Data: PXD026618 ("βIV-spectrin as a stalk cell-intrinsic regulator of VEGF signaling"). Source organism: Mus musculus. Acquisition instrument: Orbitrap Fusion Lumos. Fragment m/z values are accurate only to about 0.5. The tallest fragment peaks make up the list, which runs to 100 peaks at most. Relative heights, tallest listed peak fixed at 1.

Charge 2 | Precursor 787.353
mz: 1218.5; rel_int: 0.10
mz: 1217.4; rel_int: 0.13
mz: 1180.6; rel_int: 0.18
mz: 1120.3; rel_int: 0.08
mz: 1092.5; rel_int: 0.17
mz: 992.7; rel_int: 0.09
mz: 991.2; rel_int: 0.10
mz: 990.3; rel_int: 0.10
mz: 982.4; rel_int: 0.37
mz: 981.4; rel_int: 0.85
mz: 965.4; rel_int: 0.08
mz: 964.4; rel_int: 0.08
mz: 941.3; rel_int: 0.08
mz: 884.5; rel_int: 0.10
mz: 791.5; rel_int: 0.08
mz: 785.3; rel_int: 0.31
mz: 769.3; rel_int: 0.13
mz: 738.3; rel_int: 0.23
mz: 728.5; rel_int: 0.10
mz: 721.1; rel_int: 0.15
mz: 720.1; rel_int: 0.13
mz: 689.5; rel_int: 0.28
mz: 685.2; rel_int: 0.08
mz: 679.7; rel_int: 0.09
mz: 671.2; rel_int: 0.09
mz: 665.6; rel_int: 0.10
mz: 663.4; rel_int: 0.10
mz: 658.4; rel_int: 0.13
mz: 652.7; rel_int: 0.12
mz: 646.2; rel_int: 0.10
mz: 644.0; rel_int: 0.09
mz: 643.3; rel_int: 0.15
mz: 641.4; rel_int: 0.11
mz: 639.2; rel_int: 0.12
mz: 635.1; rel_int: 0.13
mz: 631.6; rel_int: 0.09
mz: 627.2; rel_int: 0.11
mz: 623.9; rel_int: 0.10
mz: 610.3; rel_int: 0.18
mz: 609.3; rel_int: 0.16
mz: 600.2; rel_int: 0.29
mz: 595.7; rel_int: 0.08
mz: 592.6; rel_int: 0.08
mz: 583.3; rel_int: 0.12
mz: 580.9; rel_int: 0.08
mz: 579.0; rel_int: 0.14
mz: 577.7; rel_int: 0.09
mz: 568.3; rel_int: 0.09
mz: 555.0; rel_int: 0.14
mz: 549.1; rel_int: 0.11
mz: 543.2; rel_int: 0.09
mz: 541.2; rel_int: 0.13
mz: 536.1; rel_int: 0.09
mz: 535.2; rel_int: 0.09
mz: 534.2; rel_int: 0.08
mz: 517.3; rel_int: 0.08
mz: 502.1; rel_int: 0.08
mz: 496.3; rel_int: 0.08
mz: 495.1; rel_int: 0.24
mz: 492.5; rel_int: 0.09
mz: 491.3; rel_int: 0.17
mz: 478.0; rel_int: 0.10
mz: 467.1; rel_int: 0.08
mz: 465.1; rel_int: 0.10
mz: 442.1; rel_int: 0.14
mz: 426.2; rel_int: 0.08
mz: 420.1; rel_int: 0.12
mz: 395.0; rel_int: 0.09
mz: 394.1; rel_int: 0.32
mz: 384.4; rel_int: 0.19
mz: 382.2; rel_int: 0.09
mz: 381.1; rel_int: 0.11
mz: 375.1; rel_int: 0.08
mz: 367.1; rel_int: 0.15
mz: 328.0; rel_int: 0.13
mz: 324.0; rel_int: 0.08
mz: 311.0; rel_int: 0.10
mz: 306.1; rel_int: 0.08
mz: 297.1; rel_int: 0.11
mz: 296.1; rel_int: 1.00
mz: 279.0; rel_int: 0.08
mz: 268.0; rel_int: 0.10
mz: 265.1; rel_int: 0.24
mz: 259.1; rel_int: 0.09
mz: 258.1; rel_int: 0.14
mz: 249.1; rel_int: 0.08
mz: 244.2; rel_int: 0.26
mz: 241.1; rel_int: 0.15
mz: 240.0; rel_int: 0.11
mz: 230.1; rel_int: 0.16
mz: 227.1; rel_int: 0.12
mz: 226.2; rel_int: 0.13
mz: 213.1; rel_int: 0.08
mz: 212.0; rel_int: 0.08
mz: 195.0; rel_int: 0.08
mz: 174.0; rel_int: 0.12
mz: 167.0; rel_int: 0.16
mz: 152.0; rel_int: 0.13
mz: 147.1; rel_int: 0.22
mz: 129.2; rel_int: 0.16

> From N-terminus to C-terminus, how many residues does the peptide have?
Its length is 15 residues.

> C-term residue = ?
Lysine [K].

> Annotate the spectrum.
147.1 (y1 +K) | 244.2 (y2 +P) | 543.2 (y5 +GNQ) | 600.2 (y6 +G) | 785.3 (y8 +GQ) | 884.5 (y9 +V) | 981.4 (y10 +P) | 491.3 (y10++) | 1180.6 (y12 +AQ) | 265.1 (b2 +S[Phospho]P) | 394.1 (b3 +E) | 465.1 (b4 +A) | 1092.5 (y11-NH3) | 167.0 (b2-H3PO4) | 296.1 (b3-H3PO4) | 367.1 (b4-H3PO4) | 395.0 (b3 13C) | 982.4 (y10 13C)

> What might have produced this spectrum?
S[Phospho]PEAQPVGQGGNQPK
Match probability: 99%
Lower-ranked matches: none

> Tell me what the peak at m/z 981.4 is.
m/z 981.4 = y10; the last 10 residues (PVGQGGNQPK), charge 1+.

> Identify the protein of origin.
WD repeat-containing protein 62 (Wdr62, Q3U3T8), residues 1143 to 1157.